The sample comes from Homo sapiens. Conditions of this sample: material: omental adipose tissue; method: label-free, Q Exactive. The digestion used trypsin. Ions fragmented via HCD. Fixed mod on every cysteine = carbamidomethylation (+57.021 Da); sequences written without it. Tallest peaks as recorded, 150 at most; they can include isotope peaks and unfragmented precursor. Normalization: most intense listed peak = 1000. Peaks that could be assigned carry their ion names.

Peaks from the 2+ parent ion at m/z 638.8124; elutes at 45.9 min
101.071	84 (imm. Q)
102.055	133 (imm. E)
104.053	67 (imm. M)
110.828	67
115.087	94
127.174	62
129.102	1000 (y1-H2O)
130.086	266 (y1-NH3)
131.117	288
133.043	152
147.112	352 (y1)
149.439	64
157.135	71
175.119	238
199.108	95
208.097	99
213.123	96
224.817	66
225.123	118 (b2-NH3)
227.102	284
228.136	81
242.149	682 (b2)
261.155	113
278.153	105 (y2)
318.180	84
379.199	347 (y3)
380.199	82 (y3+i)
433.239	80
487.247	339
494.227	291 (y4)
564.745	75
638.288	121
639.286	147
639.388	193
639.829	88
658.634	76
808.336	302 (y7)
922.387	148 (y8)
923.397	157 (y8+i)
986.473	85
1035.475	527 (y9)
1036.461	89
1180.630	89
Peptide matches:
1. IQINNAEN(deam)TMK (95%)
Modifications: deamidation on N8
Calculated mass: 1275.6129 Da
Bonds covered: 7 of 10
Neutral mass: 1275.610 Da